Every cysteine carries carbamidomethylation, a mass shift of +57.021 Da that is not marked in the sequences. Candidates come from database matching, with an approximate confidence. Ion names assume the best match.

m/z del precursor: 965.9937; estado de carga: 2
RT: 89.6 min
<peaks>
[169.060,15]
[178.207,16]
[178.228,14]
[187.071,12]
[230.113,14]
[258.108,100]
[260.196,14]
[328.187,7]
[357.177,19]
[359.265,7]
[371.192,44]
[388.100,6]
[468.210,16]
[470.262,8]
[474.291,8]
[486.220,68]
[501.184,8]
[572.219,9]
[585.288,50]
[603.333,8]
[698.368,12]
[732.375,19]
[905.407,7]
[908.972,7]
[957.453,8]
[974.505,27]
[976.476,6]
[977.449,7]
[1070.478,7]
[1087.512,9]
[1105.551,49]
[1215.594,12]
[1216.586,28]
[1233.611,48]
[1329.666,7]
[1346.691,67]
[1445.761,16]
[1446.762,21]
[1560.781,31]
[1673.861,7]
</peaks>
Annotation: 260.196 (y2), 359.265 (y3), 474.291 (y4), 603.333 (y5), 732.375 (y6), 974.505 (y7), 1105.551 (y8), 1233.611 (y9), 1346.691 (y10), 1445.761 (y11), 1560.781 (y12), 1673.861 (y13), 187.071 (b2), 258.108 (b3), 371.192 (b4), 486.220 (b5), 585.288 (b6), 698.368 (b7), 1215.594 (y9-H2O), 1216.586 (y9-NH3), 1329.666 (y10-NH3), 169.060 (b2-H2O), 468.210 (b5-H2O), 230.113 (a3), 328.187 (int LDV), 357.177 (int GALD), 1446.762 (y11 13C)
Shortlist:
1. [+42.0106]-SGALDVLQMK[+114.0429]EEDVLK - 99%
PTMs: acetylation on the N-terminus and a diglycine remnant of ubiquitin on K10
Elemental formula: C82H139N21O30S
Theoretical neutral mass: 1929.9717 Da
Error: +0.6 ppm
Matched intensity: 87%
Precursor neutral mass: 1929.973 Da

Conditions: The sample was sourced from Homo sapiens. The protein sample was treated with trypsin for digestion. For these measurements the instrument was Orbitrap Fusion Lumos and fragmentation was done by HCD.